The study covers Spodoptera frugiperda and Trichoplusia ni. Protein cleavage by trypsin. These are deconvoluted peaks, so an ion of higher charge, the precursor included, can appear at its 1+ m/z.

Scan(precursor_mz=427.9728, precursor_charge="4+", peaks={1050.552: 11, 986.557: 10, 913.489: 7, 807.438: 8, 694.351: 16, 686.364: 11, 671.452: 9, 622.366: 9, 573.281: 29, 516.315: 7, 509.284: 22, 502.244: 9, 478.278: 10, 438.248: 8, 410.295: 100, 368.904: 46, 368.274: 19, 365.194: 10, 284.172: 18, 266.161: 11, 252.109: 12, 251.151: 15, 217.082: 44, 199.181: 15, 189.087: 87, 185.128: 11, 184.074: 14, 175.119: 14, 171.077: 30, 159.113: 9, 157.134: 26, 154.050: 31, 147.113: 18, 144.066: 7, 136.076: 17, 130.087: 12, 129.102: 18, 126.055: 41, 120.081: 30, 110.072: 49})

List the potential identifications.
1. SESEILHNILAAM[+15.9949]HK (prob. 0.99)

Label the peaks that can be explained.
mz,ion
147.113,y1
284.172,y2
502.244,y4
573.281,y5
686.364,y6
913.489,y8
1050.552,y9
217.082,b2
129.102,y1-H2O
130.087,y1-NH3
266.161,y2-H2O
438.248,y4-CH4SO
509.284,y5-CH4SO
622.366,y6-CH4SO
986.557,y9-CH4SO
189.087,a2
365.194,LHN internal
478.278,ILHN internal
110.072,Imm-H

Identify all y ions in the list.
y1, y2, y4, y5, y6, y8 and y9.

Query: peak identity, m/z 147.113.
Identity of m/z 147.113: y1 - the last residue (K), charge 1+.